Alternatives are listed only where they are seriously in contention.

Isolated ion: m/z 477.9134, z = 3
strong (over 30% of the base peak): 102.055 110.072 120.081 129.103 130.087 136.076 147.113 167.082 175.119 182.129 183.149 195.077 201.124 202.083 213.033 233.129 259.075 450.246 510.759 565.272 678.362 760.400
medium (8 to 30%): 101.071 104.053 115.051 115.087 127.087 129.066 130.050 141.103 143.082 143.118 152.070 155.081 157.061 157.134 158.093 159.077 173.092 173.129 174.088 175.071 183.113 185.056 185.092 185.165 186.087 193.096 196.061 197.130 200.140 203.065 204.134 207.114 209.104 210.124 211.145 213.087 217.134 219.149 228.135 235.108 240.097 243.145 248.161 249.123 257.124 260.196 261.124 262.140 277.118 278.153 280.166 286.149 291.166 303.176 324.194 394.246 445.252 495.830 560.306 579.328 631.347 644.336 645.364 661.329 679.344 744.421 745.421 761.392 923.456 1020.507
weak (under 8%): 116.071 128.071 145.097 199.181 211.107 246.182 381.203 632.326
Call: SNPIPYN(deam)GGREVK - 99%
Formula: C62H98N18O21
Theoretical neutral mass: 1430.7154 Da
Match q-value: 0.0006
Protein: Protein disulfide-isomerase (pdi-3, G5ED07)
Position in protein: 447-459
Taxon: Caenorhabditis elegans
Neutral mass: 1430.718 Da
Residues whose order the peaks leave open: S1-N2, P3-I4, G8-E11
Peak annotations:
102.055	imm E
129.103	y(1)-H2O
130.087	y(1)-NH3
136.076	imm Y
147.113	y(1)
174.088	a(2)
185.056	b(2)-NH3
202.083	b(2)
246.182	y(2)
510.759	y(9)++
645.364	y(6)
760.400	y(7)
923.456	y(8)
1020.507	y(9)

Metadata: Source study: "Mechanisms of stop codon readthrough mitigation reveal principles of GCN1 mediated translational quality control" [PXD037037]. The study's record names Caenorhabditis elegans and Homo sapiens. Enzyme used for proteolysis: trypsin. Fragment spectra were generated by HCD and measured on Q Exactive HF.